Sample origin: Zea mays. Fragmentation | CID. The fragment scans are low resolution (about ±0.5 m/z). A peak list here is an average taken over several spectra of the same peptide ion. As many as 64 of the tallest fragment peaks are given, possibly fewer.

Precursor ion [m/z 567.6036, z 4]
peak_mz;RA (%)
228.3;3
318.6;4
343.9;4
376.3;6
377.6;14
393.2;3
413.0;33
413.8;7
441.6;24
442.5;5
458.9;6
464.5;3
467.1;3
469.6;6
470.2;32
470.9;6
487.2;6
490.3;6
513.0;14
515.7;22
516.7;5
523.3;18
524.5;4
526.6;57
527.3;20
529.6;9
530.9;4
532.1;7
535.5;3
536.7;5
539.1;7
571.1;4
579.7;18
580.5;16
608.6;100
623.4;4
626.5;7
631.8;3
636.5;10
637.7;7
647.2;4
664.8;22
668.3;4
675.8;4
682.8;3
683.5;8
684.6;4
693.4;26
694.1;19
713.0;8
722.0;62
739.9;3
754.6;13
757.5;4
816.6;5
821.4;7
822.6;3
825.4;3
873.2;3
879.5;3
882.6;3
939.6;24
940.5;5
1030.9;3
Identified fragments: y1 at 376.3, b9 2+ at 470.2, y7 2+ at 515.7, y2 at 523.3, y2 M+1 at 524.5, b10 2+ at 526.6, y8 2+ at 579.7, y9 2+ at 608.6, b4 at 626.5, y3 at 636.5, y10 2+ at 664.8, b5 at 683.5, b5 M+1 at 684.6, y11 2+ at 693.4, y12 2+ at 722.0, b6 at 754.6, y13 2+ at 757.5, b7 at 825.4, b8 at 882.6, b9 at 939.6, b9 M+1 at 940.5
Interpretation: [+229.1629]-VAILGAAGGIGQPLALLM[+15.9949]K[+229.1629] (0.99)
Modified residues: a TMT 6/10/11-plex tag on the N-terminus, oxidation on M18 and a TMT 6/10/11-plex tag on K19
Calculated mass: 2266.3852 Da
Intensity explained: 59%